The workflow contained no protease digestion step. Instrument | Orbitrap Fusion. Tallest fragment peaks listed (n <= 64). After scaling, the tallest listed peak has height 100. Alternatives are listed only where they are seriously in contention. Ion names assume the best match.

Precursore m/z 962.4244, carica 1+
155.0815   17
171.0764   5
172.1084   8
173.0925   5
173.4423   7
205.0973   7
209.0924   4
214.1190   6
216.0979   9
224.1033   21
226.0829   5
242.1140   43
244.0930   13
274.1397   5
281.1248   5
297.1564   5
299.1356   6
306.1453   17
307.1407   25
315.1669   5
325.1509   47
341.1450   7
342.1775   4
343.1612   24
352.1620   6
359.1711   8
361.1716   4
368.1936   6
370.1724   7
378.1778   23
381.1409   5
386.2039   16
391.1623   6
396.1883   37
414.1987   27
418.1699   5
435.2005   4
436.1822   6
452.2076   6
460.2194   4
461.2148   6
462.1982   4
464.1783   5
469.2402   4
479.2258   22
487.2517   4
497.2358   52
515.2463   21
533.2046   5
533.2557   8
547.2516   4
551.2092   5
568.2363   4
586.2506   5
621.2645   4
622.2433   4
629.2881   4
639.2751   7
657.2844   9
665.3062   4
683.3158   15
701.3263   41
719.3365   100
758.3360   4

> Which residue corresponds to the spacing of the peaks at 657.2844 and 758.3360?
The two peaks differ by 101.0516; this matches threonine (T), residue mass 101.0477.

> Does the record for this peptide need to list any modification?
No reportable modification.

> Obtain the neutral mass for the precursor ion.
The value is 961.417 Da, the product of (m/z − 1.00728) and 1.

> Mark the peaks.
205.10 is y1, 306.15 is y2, 719.34 is y7, 244.09 is b2, 341.15 is b3, 586.25 is b6, 657.28 is b7, 758.34 is b8, 359.17 is y3-H2O, 460.22 is y4-H2O, 547.25 is y5-H2O, 701.33 is y7-H2O, 381.14 is b4-NH3, 568.24 is b6-H2O, 639.28 is b7-H2O, 216.10 is a2, 629.29 is a7, 224.10 is internal PGS-H2O, 242.11 is internal PGS, 274.14 is internal TAT, 343.16 is internal PGST, 361.17 is internal STAT, 414.20 is internal PGSTA, 515.25 is internal PGSTAT

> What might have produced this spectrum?
* NEPGSTATW, almost certain, 99%

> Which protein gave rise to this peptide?
E3 ubiquitin-protein ligase HECTD1 (HECTD1, Q9ULT8), residues 1190 to 1198.